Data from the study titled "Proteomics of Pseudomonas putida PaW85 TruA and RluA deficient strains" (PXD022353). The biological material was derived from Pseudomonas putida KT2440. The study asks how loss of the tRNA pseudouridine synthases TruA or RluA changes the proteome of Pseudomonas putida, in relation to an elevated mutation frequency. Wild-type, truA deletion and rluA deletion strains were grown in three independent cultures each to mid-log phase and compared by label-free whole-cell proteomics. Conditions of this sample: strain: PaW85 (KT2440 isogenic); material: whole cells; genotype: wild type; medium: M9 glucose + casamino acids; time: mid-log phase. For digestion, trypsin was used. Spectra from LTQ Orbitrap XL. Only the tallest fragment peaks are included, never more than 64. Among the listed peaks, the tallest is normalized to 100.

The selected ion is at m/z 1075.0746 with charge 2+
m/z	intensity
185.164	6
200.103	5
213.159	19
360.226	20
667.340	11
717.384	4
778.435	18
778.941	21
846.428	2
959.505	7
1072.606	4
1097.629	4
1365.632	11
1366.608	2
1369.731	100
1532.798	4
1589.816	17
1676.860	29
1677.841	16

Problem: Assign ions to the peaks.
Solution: {"y7": 717.384, "y8 +E": 846.428, "y9 +L": 959.505, "y10 +I": 1072.606, "y13 +PAE": 1369.731, "y14 +Y": 1532.798, "y15 +G": 1589.816, "y16 +S": 1676.860, "b2 +VI": 213.159, "b3 +F": 360.226, "a2": 185.164}

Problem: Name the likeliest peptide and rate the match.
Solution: VIFISGYPAEILESGSPITR (90%)

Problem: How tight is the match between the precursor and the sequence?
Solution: The m/z should be 1075.0806 in theory, so the error is -5.6 ppm.

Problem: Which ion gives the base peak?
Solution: The ion y13 gives the peak at m/z 1369.731; it corresponds to the last 13 residues (PAEILESGSPITR), charge 1+.

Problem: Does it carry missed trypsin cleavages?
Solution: No.

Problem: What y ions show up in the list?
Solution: y7, y8, y9, y10, y13, y14, y15 and y16.